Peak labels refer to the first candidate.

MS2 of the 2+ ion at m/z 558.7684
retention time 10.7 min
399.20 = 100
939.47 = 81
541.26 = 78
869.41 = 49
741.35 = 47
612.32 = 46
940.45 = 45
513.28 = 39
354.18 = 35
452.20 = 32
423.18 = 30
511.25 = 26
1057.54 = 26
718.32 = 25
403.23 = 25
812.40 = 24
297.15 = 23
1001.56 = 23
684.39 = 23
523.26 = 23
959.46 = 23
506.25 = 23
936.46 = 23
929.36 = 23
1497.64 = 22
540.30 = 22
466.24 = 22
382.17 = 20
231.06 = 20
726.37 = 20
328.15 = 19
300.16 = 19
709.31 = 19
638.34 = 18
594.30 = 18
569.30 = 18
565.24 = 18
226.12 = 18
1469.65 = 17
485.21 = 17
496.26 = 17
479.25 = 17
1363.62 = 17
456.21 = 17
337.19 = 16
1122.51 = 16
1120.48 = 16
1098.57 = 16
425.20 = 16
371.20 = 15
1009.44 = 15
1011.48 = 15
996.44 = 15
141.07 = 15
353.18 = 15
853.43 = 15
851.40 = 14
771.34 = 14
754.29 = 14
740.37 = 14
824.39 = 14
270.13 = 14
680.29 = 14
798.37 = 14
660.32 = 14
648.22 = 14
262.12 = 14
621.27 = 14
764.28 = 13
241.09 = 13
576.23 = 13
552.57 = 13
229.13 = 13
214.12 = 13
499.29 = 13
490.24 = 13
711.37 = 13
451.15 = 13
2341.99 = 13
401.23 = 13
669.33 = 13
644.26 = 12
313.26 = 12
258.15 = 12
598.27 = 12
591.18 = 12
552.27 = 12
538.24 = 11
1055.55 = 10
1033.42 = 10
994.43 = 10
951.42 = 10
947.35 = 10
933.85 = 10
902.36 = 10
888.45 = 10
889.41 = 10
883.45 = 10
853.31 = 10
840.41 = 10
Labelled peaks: 718.32 = y9; 328.15 = b5; 399.20 = b6 +A; 541.26 = b8 +AA; 612.32 = b9 +A; 741.35 = b10 +E; 812.40 = b11 +A; 869.41 = b12 +G; 940.45 = b13 +A; 1011.48 = b14 +A; 771.34 = y10-H2O; 523.26 = b8-H2O; 594.30 = b9-H2O; 851.40 = b12-H2O; 300.16 = a5; 513.28 = a8; 214.12 = internal AAA
Suggested sequence: AGGAAAAAAEAGAAS
Conf.: 0.99
Alternative assignments: nothing close
Chemical formula: C44H73N15O19 | Monoisotopic mass: 1115.5207 Da | Share of listed intensity explained: 30% | Cleavages seen: 9 of 14 | Taxon: Homo sapiens | Observed mass: 1115.522 Da | Residues the ladder does not order: A1-A5

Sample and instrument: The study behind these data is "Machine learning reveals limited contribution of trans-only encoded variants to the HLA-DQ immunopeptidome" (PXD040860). The material is from Homo sapiens. Sample conditions: run type: fraction series; strain: IHW09052; material: HLA-homozygous B lymphoblastoid cells; medium: RPMI with 15% fetal bovine serum and sodium pyruvate; extract: HLA-DQ-bound peptides (SPVL3 antibody affinity eluate); fraction: RP-HPLC fraction 16. Enzyme: none (no digestion step). These spectra were measured on TripleTOF 5600.